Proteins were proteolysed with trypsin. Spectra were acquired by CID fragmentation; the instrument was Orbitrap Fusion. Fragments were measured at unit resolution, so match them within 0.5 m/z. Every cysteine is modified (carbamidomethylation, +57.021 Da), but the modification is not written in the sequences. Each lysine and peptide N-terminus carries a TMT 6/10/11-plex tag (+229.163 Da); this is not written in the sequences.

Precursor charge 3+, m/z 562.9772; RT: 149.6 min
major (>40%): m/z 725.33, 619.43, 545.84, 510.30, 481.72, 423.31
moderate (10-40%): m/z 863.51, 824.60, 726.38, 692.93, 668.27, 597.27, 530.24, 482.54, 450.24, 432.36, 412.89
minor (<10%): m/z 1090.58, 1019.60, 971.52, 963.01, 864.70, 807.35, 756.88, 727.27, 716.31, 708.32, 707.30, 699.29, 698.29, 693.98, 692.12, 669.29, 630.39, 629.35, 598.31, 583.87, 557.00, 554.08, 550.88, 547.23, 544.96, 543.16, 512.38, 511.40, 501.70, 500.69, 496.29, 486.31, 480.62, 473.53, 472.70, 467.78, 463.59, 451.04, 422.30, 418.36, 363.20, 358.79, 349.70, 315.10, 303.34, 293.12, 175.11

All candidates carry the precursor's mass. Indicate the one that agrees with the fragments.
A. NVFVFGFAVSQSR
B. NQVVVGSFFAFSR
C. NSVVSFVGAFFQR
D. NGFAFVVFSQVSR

The answer is C.

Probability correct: 99%
Assigned peaks: 481.72 b7^2+, 725.33 y6, 423.31 b6-H2O^2+, 510.30 b8^2+, 545.84 b9^2+, 619.43 b10^2+, 597.27 y4, 432.36 b6^2+, 450.24 y3, 863.51 b6, 668.27 y5, 692.93 b11^2+, 726.38 y6 isotope, 824.60 y7, 530.24 b3, 412.89 y7^2+, 698.29 b5-H2O, 716.31 b5, 303.34 y2, 629.35 b4, 486.31 y8^2+, 451.04 y3 isotope, 708.32 y6-NH3, 756.88 b12^2+, 598.31 y4 isotope, 175.11 y1, 669.29 y5 isotope, 472.70 b7-H2O^2+, 363.20 y6^2+, 1090.58 b9, 864.70 b6 isotope, 1019.60 b8, 630.39 b4 isotope, 971.52 y8